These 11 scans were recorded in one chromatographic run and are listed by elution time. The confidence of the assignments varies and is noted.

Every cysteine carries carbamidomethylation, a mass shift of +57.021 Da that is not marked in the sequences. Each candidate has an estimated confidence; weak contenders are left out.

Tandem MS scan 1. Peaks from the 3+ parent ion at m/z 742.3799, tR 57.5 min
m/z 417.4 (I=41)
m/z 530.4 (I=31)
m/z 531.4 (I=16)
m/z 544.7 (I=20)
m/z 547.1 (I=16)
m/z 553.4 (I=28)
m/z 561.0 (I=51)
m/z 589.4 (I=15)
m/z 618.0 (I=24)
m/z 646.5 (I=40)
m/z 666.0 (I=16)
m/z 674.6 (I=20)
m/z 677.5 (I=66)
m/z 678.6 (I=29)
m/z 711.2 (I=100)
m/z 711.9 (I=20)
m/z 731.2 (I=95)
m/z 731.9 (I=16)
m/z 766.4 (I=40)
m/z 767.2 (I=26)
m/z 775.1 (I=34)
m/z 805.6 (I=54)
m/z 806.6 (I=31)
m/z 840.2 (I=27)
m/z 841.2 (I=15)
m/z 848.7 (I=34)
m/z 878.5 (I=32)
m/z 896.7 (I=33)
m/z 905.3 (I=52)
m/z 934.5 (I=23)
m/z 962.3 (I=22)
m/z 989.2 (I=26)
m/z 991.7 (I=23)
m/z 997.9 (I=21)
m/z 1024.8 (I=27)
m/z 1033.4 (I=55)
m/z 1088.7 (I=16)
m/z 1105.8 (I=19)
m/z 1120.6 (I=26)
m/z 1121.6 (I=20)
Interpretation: unknown

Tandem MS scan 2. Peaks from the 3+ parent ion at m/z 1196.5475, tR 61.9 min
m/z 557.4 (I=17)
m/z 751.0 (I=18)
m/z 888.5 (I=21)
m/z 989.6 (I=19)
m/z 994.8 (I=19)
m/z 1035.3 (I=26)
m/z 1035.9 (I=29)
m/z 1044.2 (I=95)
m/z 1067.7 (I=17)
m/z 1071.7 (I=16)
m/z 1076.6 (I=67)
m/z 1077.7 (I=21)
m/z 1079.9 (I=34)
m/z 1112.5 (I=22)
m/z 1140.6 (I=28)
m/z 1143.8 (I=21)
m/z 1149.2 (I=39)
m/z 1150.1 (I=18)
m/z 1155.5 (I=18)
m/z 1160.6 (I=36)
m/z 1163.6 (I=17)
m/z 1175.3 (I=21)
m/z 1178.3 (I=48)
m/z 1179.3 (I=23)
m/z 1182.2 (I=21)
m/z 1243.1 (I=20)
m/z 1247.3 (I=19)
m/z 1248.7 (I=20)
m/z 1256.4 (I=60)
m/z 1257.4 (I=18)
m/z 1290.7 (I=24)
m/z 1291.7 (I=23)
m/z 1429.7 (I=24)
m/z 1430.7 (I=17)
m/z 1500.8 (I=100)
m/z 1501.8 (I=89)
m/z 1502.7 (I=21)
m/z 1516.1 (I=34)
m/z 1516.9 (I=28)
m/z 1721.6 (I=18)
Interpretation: KFCASGPYGGEDCPQWM(ox)VPITISTSEDPNQAK picked at isotope +1
Confidence: 0.65
Other contenders: KFCASGPYGGEDCPQ(deam)WM(ox)VPITISTSEDPNQAK (0.25)
Deamidation and a 13C precursor both add about 1 Da.
From protein: Puromycin-sensitive aminopeptidase (Npepps, Q11011); Species: Mus musculus
Fragment ions for the first candidate:
y14+: 1500.8
b18++: 1044.2
y14+ M+1: 1501.8
y10+: 1076.6
b22++: 1256.4
b20++: 1149.2
b27++: 1516.1
y19++: 1079.9
y12+: 1290.7
b13+: 1429.7
y12+ M+1: 1291.7
y8+: 888.5
y10+ M+1: 1077.7
b17++: 994.8
b22-H2O++: 1247.3
y9+: 989.6
y14++: 751.0
b13+ M+1: 1430.7
y5+: 557.4

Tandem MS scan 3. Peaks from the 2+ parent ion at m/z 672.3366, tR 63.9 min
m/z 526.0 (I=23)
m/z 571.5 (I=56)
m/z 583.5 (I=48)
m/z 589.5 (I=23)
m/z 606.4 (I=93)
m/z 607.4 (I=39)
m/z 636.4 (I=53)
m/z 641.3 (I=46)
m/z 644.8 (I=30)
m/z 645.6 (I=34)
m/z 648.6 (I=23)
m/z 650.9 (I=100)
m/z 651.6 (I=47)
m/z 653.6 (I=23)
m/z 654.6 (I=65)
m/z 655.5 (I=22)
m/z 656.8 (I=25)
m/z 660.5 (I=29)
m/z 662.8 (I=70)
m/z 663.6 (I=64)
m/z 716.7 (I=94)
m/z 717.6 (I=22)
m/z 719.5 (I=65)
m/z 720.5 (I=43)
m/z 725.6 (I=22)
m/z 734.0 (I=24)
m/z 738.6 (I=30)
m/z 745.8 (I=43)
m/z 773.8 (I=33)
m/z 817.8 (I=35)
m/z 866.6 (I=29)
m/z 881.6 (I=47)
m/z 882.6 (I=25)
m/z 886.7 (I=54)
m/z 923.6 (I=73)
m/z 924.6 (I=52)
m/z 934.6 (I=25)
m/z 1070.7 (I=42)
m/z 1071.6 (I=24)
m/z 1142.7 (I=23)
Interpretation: TTAFGFLN(deam)ALCK
Confidence: 0.95
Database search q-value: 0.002; From protein: Synaptic vesicle glycoprotein 2A (Sv2a, Q9JIS5); Species: Mus musculus
Fragment ions:
y5+: 606.4
y8+: 923.6
y6+: 719.5
y10++: 571.5
y9+: 1070.7
y5+ M+1: 607.4
b7+: 738.6
y7+: 866.6
y9+ M+1: 1071.6

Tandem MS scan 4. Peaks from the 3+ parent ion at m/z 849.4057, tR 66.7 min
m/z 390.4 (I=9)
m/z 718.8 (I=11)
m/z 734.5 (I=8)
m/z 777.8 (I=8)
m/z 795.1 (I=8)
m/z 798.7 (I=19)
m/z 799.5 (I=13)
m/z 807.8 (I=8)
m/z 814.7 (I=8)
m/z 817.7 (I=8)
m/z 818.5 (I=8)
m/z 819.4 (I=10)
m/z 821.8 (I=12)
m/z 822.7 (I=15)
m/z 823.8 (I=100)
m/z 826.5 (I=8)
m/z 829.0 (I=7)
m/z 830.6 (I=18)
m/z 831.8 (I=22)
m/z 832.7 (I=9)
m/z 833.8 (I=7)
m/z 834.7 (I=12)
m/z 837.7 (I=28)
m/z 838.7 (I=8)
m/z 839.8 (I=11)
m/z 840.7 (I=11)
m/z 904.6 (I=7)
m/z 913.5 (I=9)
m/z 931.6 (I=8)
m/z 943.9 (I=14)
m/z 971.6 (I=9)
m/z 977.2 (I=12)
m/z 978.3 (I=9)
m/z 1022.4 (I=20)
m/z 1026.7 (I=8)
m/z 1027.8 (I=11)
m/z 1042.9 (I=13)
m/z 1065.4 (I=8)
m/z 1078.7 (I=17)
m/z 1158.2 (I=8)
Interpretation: IPETMVLELGDGDDGVDGSAAIGTGR picked at isotope +1
Confidence: 0.60
Fragment ions:
b21++: 1022.4
b22++: 1078.7
b16++: 821.8
b8+: 913.5
y4+: 390.4
b10-H2O+: 1065.4
b14-H2O++: 734.5
b9+: 1026.7
y18-H2O++: 807.8
y10+: 904.6

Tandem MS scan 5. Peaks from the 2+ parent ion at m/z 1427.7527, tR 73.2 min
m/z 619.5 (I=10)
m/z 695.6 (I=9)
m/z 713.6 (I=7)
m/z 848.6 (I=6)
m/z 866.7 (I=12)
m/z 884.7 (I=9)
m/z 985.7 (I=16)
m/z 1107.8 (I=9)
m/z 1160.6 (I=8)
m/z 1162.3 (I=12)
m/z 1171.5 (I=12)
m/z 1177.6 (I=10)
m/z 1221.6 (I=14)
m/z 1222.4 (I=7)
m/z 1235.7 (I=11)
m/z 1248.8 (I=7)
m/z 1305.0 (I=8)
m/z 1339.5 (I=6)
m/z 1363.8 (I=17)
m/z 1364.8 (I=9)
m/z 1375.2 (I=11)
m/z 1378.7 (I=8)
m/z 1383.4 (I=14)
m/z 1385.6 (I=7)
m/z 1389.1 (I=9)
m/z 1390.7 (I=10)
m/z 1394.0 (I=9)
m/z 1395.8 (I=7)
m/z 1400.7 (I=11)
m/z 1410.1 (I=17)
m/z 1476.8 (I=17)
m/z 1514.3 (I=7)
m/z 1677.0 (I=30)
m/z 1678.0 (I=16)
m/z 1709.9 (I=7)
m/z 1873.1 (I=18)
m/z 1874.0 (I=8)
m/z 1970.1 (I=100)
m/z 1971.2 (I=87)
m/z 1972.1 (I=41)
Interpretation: VQLATSIGNPPVSLLQQCTNILSQGSK picked at isotope +1
Confidence: 0.45
Other contenders: VQLATSIGN(deam)PPVSLLQQCTNILSQGSK (0.30)
Fragment ions for the first candidate:
y18+: 1970.1
y18+ M+1: 1971.2
y15+: 1677.0
y17+: 1873.1
y13+: 1476.8
y12+: 1363.8
y18++: 985.7
y15+ M+1: 1678.0
y23++: 1221.6
y22++: 1171.5
y22-H2O++: 1162.3
b9-H2O+: 866.7
y11+: 1235.7
b12+: 1177.6
y6+: 619.5
y10+: 1107.8
b7-H2O+: 695.6
y12+ M+1: 1364.8
b9+: 884.7
b12-NH3+: 1160.6
y17+ M+1: 1874.0
y25-H2O++: 1305.0
b7+: 713.6

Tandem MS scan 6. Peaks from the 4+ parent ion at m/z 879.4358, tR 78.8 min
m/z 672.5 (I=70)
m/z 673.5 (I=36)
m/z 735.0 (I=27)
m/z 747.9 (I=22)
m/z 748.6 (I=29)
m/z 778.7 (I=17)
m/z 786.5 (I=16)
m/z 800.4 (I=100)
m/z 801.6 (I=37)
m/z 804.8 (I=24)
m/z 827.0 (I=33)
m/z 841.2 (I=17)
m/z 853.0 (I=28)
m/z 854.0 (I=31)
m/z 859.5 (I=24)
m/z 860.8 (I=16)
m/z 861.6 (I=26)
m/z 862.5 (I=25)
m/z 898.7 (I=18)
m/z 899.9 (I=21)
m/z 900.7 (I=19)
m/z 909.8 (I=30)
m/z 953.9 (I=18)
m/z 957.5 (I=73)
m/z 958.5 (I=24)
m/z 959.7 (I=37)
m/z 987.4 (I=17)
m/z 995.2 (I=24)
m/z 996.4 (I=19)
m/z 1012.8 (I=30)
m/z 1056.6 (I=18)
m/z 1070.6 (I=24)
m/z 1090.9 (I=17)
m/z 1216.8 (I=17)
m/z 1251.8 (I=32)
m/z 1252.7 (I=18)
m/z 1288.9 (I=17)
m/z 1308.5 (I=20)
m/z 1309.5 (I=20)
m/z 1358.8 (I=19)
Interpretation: VRDFLDQLVDVDEDEEAGGPACALVQPSTIVR picked at isotope +1
Confidence: 0.85
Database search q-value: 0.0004; From protein: RasGAP-activating-like protein 1 (Rasal1, Q9Z268); Species: Mus musculus
Fragment ions:
y7+: 800.4
y6+: 672.5
b16++: 959.7
y7+ M+1: 801.6
y6+ M+1: 673.5
b23++: 1251.8
y9+: 1012.8
y14++: 735.0
b17++: 995.2
y8+: 899.9
b24++: 1308.5

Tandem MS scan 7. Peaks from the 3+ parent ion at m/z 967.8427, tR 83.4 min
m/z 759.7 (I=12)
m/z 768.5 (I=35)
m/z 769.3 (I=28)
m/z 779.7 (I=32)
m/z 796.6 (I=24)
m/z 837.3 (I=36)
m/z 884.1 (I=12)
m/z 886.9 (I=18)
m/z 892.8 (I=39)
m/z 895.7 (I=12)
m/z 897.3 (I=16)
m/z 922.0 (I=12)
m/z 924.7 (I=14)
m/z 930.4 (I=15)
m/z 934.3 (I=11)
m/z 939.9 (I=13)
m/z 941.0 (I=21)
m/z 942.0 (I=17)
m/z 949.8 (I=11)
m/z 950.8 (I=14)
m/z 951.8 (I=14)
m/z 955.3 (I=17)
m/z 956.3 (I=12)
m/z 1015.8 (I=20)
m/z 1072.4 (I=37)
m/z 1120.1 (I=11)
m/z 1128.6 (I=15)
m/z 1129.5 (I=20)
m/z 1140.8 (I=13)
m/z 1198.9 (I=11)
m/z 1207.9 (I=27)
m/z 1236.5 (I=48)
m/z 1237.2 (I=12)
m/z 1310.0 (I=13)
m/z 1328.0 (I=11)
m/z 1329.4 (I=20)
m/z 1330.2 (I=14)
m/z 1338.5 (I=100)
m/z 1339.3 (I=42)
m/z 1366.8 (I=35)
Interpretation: IIGFGSALLEEVDPNPANFVGAGIIHTK plus a sodium ion in place of a proton (+21.982 Da), site not determined
Confidence: 0.90
From protein: AP-2 complex subunit alpha-2 (Ap2a2, P17427); Species: Mus musculus
Fragment ions:
y26++: 1338.5
y24++: 1236.5
y26+++: 892.8
y20++: 1072.4
y16++: 837.3
y15++: 768.5
b13+: 1366.8
y23++: 1207.9
y8+: 796.6
y19++: 1015.8
y21++: 1128.6
b18++ or y27+++: 930.4
y18++: 950.8
y25++: 1310.0
b26++: 1328.0

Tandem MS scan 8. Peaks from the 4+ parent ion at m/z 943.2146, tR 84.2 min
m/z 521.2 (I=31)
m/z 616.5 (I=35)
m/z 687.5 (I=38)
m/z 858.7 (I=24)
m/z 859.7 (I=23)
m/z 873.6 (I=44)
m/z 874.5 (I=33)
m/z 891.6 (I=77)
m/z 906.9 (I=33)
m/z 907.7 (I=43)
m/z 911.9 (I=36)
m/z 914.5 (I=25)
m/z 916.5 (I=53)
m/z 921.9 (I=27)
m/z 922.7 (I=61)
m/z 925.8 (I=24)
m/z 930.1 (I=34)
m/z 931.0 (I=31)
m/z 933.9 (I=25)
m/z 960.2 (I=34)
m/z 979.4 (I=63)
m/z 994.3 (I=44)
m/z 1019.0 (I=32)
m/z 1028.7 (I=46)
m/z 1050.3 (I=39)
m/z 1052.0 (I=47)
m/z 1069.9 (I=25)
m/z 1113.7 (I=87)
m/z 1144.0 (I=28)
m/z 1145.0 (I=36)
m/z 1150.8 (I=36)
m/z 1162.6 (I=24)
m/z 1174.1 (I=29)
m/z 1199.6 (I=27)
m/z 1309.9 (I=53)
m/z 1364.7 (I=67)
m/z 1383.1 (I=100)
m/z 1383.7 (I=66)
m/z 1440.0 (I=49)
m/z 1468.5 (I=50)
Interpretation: TKEQVM(ox)LLIDIELAYMNTNHEDFIGFANAQQR picked at isotope +1
Confidence: 0.55
Other contenders: TKEQVMLLIDIELAYM(ox)NTNHEDFIGFANAQQR picked at isotope +1 (0.25); TKEQ(deam)VM(ox)LLIDIELAYMNTNHEDFIGFANAQQR (0.05)
From protein: Dynamin-1 (Dnm1, P39053); Species: Mus musculus
Fragment ions for the first candidate:
b23++: 1383.1
y8+: 891.6
b25+++: 979.4
b23+++ or y16-H2O++: 922.7
b22++: 1309.9
b25++: 1468.5
b24++: 1440.0
b27+++: 1052.0
b22+++ or y8-H2O+: 873.6
y6+: 687.5
y5+: 616.5
y18-H2O++ or y18-NH3++: 1069.9

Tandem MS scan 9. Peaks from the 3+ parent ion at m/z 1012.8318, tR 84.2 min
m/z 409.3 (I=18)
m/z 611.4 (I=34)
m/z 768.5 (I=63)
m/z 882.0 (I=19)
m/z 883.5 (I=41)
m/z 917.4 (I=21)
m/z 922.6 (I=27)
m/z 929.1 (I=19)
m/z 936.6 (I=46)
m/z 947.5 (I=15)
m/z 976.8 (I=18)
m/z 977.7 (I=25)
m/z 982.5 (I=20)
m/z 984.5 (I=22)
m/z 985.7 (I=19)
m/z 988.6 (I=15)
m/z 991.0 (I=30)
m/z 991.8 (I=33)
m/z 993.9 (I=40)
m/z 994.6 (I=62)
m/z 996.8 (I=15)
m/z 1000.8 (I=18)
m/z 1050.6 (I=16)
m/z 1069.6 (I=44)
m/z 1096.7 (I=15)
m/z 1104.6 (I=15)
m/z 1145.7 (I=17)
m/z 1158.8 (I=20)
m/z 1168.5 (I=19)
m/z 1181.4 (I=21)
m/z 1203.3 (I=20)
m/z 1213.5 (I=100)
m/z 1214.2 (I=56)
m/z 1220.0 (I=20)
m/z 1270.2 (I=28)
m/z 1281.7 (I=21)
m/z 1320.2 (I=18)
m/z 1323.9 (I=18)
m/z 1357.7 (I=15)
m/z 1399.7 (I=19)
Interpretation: LPDTALPTLQN(deam)GTAVM(ox)DLVWDPFDPHR
Confidence: 0.85
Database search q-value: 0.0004; From protein: Coronin-7 (Coro7, Q9D2V7); Species: Mus musculus
Fragment ions:
y21++: 1213.5
y6+: 768.5
y16++: 936.6
y8+: 1069.6
y7+: 883.5
y17++: 993.9
b6+: 611.4
y22++: 1270.2
b9+: 922.6
b19++: 984.5
y10+: 1281.7
y9+: 1168.5
y3+: 409.3
b13+: 1323.9
b10+: 1050.6

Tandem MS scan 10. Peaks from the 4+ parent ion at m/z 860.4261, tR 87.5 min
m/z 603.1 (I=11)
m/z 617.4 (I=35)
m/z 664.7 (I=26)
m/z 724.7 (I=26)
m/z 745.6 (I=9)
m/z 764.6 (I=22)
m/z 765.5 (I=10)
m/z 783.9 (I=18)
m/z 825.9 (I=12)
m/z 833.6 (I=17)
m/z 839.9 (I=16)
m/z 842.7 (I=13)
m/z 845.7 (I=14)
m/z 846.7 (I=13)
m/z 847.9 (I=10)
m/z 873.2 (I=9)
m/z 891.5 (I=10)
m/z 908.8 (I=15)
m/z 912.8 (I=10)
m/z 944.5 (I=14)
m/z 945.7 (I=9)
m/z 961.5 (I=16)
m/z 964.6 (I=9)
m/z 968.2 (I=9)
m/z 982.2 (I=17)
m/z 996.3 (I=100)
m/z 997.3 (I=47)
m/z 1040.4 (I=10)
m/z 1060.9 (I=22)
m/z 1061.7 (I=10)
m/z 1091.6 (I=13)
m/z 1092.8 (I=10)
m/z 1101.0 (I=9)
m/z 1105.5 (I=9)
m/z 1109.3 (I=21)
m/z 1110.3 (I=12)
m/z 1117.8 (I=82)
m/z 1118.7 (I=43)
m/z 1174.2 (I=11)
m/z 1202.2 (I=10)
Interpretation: KPLISFEEFINEPLN(deam)DVLEM(ox)DKDYTFFK
Confidence: 0.70
Other contenders: KPLISFEEFINEPLNDVLEM(ox)DKDYTFFK picked at isotope +1 (0.10); KPLISFEEFIN(deam)EPLNDVLEM(ox)DKDYTFFK (0.05)
Deamidation and a 13C precursor both add about 1 Da.
From protein: Ubiquitin-protein ligase E3A (Ube3a, O08759); Species: Mus musculus
Fragment ions for the first candidate:
y16++: 996.3
y18++: 1117.8
y17++: 1060.9
b8+ or b16++: 944.5
b9+: 1091.6
b10++: 603.1
y14++: 891.5
b9+ M+1: 1092.8

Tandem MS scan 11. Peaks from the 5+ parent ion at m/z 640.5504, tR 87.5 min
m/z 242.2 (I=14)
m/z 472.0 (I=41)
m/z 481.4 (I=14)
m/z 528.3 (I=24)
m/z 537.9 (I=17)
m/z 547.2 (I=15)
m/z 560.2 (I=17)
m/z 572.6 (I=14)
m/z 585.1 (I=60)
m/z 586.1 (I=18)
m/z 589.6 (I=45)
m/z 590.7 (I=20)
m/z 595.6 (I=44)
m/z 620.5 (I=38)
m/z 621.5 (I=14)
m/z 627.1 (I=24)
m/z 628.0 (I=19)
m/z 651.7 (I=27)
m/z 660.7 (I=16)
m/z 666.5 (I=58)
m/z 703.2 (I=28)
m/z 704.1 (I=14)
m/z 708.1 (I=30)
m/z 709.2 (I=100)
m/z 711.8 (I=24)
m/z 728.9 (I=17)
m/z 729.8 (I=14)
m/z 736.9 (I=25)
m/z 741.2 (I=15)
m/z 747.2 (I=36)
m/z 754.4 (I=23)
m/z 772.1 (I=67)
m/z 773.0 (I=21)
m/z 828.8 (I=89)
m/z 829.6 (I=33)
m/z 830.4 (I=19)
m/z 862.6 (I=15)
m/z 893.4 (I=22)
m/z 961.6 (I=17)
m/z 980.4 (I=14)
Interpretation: ALAVMSCEVLQVLQLSDTAIIPISHHVPR picked at isotope +1
Confidence: 0.75
Other contenders: ALAVMSCEVLQVLQ(deam)LSDTAIIPISHHVPR (0.05); ALAVMSCEVLQ(deam)VLQLSDTAIIPISHHVPR (0.05)
From protein: Coronin-7 (Coro7, Q9D2V7); Species: Mus musculus
Fragment ions for the first candidate:
y15++ or b15++: 828.8
y14++ or b14++: 772.1
y10++: 585.1
y18+++: 666.5
y16+++: 595.6
y8++: 472.0
y11++: 620.5
y9++: 528.3
b9+: 961.6
b18++: 980.4

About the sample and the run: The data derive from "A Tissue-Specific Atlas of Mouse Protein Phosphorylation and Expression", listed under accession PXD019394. Organism(s): Mus musculus. Experimental condition: run type: fraction series; material: brain; extract: whole proteome, in-gel tryptic digest; fraction: 5. The protease used was trypsin. The instrument was LTQ Orbitrap, and the fragmentation method was CID. Low-resolution MS/MS; allow 0.5 m/z on fragment masses.